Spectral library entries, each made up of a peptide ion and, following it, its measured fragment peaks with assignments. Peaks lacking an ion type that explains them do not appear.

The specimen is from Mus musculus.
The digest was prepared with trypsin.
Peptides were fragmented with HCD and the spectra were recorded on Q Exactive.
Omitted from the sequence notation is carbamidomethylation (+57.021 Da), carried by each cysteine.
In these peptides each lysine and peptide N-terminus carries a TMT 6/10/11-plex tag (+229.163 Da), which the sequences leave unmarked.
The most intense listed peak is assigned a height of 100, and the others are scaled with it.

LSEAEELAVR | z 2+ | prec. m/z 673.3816
mz:102.056 int:9 (immonium E);
mz:112.087 int:7 (immonium R-NH3);
mz:143.118 int:7 (internal AV-CO);
mz:157.109 int:4 (y1-H2O);
mz:158.093 int:18 (y1-NH3);
mz:171.113 int:4 (internal AV);
mz:175.119 int:78 (y1);
mz:201.087 int:4 (internal EA);
mz:230.171 int:100 (whole tag);
mz:241.082 int:4 (internal EE-H2O);
mz:257.161 int:10 (y2-NH3);
mz:259.093 int:5 (internal EE);
mz:274.187 int:6 (y2);
mz:315.260 int:21 (a1);
mz:328.198 int:7 (y3-NH3);
mz:330.130 int:4 (internal EAE);
mz:343.255 int:24 (b1);
mz:345.225 int:7 (y3);
mz:430.287 int:9 (b2);
mz:458.309 int:32 (y4);
mz:531.335 int:6 (a3);
mz:559.330 int:21 (b3);
mz:587.353 int:16 (y5);
mz:630.367 int:20 (b4);
mz:664.376 int:5 (parent-H2O++);
mz:731.415 int:8 (a5);
mz:759.409 int:28 (b5);
mz:787.433 int:15 (y7);
mz:860.458 int:8 (a6);
mz:888.452 int:58 (b6);
mz:916.478 int:5 (y8);
mz:973.539 int:3 (a7);
mz:1001.538 int:18 (b7);
mz:1003.506 int:22 (y9);
mz:1072.575 int:12 (b8)
Reliability: almost certain, 99%